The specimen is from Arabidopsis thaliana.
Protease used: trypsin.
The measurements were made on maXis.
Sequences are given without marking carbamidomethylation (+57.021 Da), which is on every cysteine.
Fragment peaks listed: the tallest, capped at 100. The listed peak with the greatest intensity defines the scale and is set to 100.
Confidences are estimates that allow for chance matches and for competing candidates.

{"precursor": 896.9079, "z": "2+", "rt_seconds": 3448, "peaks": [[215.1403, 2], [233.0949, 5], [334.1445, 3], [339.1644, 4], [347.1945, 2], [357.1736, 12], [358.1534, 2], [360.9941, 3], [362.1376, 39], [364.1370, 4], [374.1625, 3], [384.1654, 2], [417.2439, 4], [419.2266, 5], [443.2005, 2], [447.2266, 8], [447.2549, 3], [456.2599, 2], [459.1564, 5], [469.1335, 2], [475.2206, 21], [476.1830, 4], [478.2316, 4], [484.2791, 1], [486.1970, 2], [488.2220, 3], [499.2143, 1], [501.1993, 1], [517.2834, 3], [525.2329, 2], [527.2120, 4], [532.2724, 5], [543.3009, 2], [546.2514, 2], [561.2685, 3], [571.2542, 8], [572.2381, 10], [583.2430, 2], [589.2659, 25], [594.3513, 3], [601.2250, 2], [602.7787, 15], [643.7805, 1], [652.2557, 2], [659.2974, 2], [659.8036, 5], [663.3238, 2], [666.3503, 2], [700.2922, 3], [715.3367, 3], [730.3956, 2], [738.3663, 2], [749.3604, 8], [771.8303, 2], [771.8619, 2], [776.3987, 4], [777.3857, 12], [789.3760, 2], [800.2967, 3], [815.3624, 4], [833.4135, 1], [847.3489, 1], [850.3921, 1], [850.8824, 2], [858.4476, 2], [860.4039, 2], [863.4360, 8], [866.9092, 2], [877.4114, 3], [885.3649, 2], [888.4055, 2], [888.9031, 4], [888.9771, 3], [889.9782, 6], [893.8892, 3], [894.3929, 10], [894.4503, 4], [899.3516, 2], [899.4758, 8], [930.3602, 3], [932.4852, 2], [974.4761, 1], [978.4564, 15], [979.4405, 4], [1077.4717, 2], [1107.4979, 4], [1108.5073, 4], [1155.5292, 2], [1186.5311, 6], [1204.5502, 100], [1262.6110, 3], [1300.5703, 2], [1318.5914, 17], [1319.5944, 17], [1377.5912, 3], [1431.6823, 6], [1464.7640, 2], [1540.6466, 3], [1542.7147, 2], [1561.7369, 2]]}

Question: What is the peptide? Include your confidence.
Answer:
#1 TMEINPEN(deam)SIMDELR [near certain]

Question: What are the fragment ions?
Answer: 233.0949 is b2, 334.1445 is a3, 339.1644 is internal EIN-18, 357.1736 is internal EIN, 362.1376 is b3, 417.2439 is y3, 447.2266 is a4, 475.2206 is b4, 532.2724 is y4, 561.2685 is a5, 571.2542 is b5-18, 572.2381 is b5-17, 589.2659 is b5, 602.7787 is y10^2+, 659.8036 is y11^2+, 771.8619 is y13-18^2+, 776.3987 is y6, 815.3624 is b7, 863.4360 is y7, 888.4055 is precursor-17^2+, 888.9031 is precursor-17^2+ iso1, 978.4564 is y8, 1107.4979 is y9, 1108.5073 is y9 iso1, 1186.5311 is y10-18, 1204.5502 is y10, 1300.5703 is y11-18, 1318.5914 is y11, 1319.5944 is y11 iso1, 1431.6823 is y12, 1542.7147 is y13-18